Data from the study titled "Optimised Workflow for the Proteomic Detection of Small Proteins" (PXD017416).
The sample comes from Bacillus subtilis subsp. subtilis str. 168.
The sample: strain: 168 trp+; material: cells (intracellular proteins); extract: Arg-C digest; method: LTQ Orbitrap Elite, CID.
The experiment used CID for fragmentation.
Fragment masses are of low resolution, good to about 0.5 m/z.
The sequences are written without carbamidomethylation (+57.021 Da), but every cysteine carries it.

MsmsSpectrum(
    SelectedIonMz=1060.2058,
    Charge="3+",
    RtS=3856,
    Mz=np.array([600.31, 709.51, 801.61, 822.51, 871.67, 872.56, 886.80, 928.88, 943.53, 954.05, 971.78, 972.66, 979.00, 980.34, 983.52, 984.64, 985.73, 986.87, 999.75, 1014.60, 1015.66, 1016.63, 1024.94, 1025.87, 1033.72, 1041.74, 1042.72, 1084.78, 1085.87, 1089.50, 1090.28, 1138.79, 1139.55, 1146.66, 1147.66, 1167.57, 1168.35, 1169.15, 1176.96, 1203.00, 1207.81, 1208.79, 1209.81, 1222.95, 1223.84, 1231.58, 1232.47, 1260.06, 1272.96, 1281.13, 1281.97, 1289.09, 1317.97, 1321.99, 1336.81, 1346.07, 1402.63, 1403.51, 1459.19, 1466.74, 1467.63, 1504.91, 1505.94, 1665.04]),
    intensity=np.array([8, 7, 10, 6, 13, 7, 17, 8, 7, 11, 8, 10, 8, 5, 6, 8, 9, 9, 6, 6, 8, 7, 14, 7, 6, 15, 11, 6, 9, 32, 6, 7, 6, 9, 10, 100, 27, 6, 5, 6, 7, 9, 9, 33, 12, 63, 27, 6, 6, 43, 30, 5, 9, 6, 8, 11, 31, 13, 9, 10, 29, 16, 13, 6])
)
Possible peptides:
- MIENEVQGVEYIAVN(deam)TDAQALNLSKAEVK via the M+1 peak (weak)
- MIENEVQGVEYIAVNTDAQ(deam)ALNLSKAEVK via the M+1 peak (very weak)
Observed mass: 3177.596 Da (M+1 peak)
Fragment annotation (best match):
* 600.31 = b5-NH3
* 886.80 = y17++
* 943.53 = y18++
* 954.05 = b17++
* 984.64 = y9-NH3
* 1024.94 = y19++
* 1089.50 = y20++ or b20++
* 1167.57 = y22++
* 1231.58 = y23++
* 1281.13 = y24++
* 1336.81 = y25-H2O++
* 1346.07 = y25++
* 1402.63 = y26++ or b26++
* 1466.74 = b27++
* 1467.63 = y27++